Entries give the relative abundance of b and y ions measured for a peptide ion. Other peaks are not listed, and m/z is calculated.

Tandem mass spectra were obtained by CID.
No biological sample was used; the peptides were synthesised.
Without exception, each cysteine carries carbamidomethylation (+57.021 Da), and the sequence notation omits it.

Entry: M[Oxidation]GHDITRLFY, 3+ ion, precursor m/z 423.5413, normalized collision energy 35
<pre>
544.271  1000 [b9^2]
182.081  441 [y1]
470.737  305 [b8^2]
414.195  186 [b7^2]
699.382  169 [y5]
406.737  136 [y6^2]
457.150  102 [b4]
561.291  102 [y9^2]
329.150  68 [y2]
342.123  68 [b3]
285.621  51 [b5^2]
598.335  51 [y4]
336.145  34 [b6^2]
442.234  34 [y3]
229.079  17 [b4^2]
</pre>

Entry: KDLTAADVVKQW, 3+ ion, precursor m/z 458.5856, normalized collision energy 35
<pre>
560.319  1000 [y4]
407.719  830 [b8^2]
715.362  530 [b7]
585.330  290 [b11^2]
814.430  200 [b8]
330.197  190 [y5^2]
280.663  150 [y4^2]
358.185  150 [b7^2]
387.711  140 [y6^2]
600.335  140 [b6]
529.298  100 [b5]
205.097  90 [y1]
659.388  90 [y5]
300.671  60 [b6^2]
333.156  50 [y2]
423.229  50 [y7^2]
774.414  50 [y6]
357.213  40 [b3]
521.301  40 [b10^2]
623.327  20 [y11^2]
913.499  20 [b9]
1041.594  20 [b10]
</pre>

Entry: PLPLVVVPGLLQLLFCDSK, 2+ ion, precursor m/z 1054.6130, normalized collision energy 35
<pre>
1010.498  1000 [y8]
1390.740  910 [y12]
718.486  290 [b7]
949.545  230 [y17^2]
1489.808  220 [y13]
619.418  200 [b6]
1588.877  130 [y14]
421.281  60 [b4]
509.202  60 [y4]
520.349  60 [b5]
656.271  50 [y5]
882.439  50 [y7]
844.476  40 [y15^2]
985.644  40 [b10]
1123.582  40 [y9]
1293.687  40 [y11]
1452.955  40 [b14]
1687.945  40 [y15]
769.355  30 [y6]
815.539  30 [b8]
872.560  30 [b9]
1006.087  30 [y18^2]
1098.729  30 [b11]
1339.871  30 [b13]
1875.081  30 [b17]
647.347  20 [y11^2]
745.408  20 [y13^2]
794.942  20 [y14^2]
1226.787  20 [b12]
308.197  10 [b3]
562.294  10 [y9^2]
618.836  10 [y10^2]
901.018  10 [y16^2]
1236.666  10 [y10]
1600.024  10 [b15]
1898.082  10 [y17]
</pre>

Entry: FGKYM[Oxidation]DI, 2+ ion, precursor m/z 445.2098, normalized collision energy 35
<pre>
379.663  1000 [b6^2]
758.318  920 [b6]
742.344  620 [y6]
643.291  430 [b5]
685.323  310 [y5]
247.129  290 [y2]
205.097  130 [b2]
132.102  100 [y1]
557.228  100 [y4]
333.192  90 [b3]
496.255  80 [b4]
343.165  60 [y5^2]
394.164  60 [y3]
322.149  20 [b5^2]
371.676  20 [y6^2]
</pre>

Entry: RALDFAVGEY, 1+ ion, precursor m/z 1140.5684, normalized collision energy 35
<pre>
456.257  1000 [b4]
959.495  660 [b9]
830.452  130 [b8]
773.430  90 [b7]
674.362  70 [b6]
603.325  60 [b5]
341.230  20 [b3]
984.467  20 [y9]
</pre>

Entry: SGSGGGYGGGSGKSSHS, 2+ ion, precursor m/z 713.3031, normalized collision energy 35
<pre>
660.782  1000 [b16^2]
860.386  830 [y10]
669.787  520 [y16^2]
641.276  400 [y15^2]
597.760  380 [y14^2]
803.364  270 [y9]
602.289  180 [y6]
1183.497  180 [b15]
689.321  170 [y7]
746.343  170 [y8]
1023.449  160 [y11]
569.250  150 [y13^2]
680.263  110 [b9]
1009.433  110 [b13]
417.173  100 [y4]
623.242  100 [b8]
1080.470  90 [y12]
545.268  80 [y5]
1096.465  80 [b14]
243.109  70 [y2]
540.739  70 [y12^2]
566.221  70 [b7]
512.228  60 [y11^2]
1137.492  60 [y13]
430.696  40 [y10^2]
881.338  40 [b12]
1194.513  40 [y14]
330.141  30 [y3]
403.157  30 [b6]
737.285  30 [b10]
824.317  30 [b11]
548.736  20 [b14^2]
346.136  10 [b5]
</pre>

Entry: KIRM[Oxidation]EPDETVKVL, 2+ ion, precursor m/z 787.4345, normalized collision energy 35
<pre>
721.887  1000 [b12^2]
672.353  570 [b11^2]
608.306  370 [b10^2]
886.445  180 [b7]
1215.604  180 [b10]
674.365  130 [b5]
723.387  120 [y12^2]
688.424  90 [y6]
359.265  70 [y3]
900.504  60 [y8]
559.381  50 [y5]
1015.488  50 [b8]
558.771  40 [b9^2]
443.726  20 [b7^2]
458.334  20 [y4]
508.247  20 [b8^2]
545.323  20 [b4]
666.845  20 [y11^2]
771.418  20 [b6]
1116.535  20 [b9]
1445.767  20 [y12]
398.287  10 [b3]
</pre>

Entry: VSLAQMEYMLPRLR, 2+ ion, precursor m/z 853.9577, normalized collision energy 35
<pre>
948.545  1000 [y7]
541.357  670 [y4]
760.907  620 [y12^2]
704.365  480 [y11^2]
1532.796  460 [b13]
804.423  420 [y13^2]
785.481  310 [y6]
1077.587  310 [y8]
654.441  300 [y5]
474.776  290 [y7^2]
1419.712  270 [b12]
1208.628  260 [y9]
604.818  230 [y9^2]
668.847  230 [y10^2]
499.287  190 [b5]
1053.474  140 [b9]
1166.558  140 [b10]
759.371  120 [b7]
630.328  110 [b6]
922.434  110 [b8]
371.229  100 [b4]
1336.686  100 [y10]
288.203  70 [y2]
539.297  70 [y8^2]
1407.724  70 [y11]
766.902  60 [b13^2]
300.192  40 [b3]
444.304  30 [y3]
710.360  30 [b12^2]
1520.808  20 [y12]
</pre>

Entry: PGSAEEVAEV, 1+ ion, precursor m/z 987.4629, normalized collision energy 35
<pre>
870.384  1000 [b9]
670.304  480 [b7]
741.341  370 [b8]
571.236  240 [b6]
442.193  160 [b5]
313.151  20 [b4]
890.410  20 [y9]
</pre>

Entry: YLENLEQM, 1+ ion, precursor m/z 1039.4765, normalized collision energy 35
<pre>
890.425  1000 [b7]
762.367  520 [b6]
633.324  440 [b5]
763.329  240 [y6]
520.244  190 [y4]
634.286  120 [y5]
406.197  40 [b3]
407.159  40 [y3]
876.413  40 [y7]
</pre>

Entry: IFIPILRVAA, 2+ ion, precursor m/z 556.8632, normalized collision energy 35
<pre>
739.482  1000 [y7]
261.160  370 [b2]
512.339  260 [b9^2]
374.244  240 [b3]
427.287  240 [b7^2]
852.567  120 [y8]
370.245  80 [y7^2]
853.566  70 [b7]
529.346  40 [y5]
416.262  30 [y4]
476.821  20 [b8^2]
697.465  20 [b6]
952.634  20 [b8]
260.160  10 [y3]
471.297  10 [b4]
500.321  10 [y9^2]
584.381  10 [b5]
642.430  10 [y6]
</pre>

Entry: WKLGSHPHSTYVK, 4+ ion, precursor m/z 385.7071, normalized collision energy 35
<pre>
409.245  1000 [y3]
451.914  900 [y12^3]
472.248  550 [b8^2]
403.719  500 [b7^2]
416.222  450 [y7^2]
315.182  350 [b2]
556.778  350 [y10^2]
344.179  300 [b9^3]
465.239  300 [b12^3]
647.820  300 [b11^2]
367.695  250 [y6^2]
299.166  200 [y5^2]
355.193  200 [b6^2]
613.320  150 [y11^2]
147.113  100 [y1]
158.094  100 [b2^2]
485.287  100 [b4]
510.292  100 [y4]
528.267  100 [y9^2]
597.324  100 [y5]
246.181  50 [y2]
323.503  50 [y8^3]
566.288  50 [b10^2]
</pre>